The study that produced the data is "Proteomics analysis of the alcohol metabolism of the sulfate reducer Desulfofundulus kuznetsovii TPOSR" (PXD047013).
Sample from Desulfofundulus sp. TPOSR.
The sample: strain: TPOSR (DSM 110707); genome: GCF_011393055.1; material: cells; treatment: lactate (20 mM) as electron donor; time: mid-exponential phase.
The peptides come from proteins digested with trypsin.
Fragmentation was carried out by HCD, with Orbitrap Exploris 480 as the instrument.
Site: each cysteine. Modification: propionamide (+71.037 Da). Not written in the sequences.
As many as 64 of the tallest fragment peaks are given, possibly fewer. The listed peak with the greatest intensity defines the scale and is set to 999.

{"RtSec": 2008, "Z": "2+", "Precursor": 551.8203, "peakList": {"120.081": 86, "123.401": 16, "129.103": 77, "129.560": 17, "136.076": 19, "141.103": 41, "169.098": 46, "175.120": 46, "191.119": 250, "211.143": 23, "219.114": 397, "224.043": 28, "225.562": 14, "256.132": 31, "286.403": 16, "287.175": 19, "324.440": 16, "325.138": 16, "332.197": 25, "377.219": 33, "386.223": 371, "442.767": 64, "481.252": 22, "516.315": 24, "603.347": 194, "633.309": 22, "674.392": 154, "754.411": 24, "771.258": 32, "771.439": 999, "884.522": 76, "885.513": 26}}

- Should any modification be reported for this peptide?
  The answer is no.

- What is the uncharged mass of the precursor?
  The calculation (m/z − 1.00728) × 2 returns 1101.626 Da.

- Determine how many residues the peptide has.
  Residues: 10.

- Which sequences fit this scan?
  * AFLPASLVER | 0.99

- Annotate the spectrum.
  771.439 y7, 219.114 b2, 386.223 y7++, 191.119 a2, 603.347 y5, 674.392 y6, 120.081 imm. F, 884.522 y8, 442.767 y8++, 169.098 int PA, 175.120 y1, 141.103 int PA-CO, 377.219 y7-H2O++, 256.132 int PAS, 332.197 b3, 516.315 y4, 754.411 y7-NH3

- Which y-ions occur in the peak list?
  y1, y4, y5, y6, y7 and y8.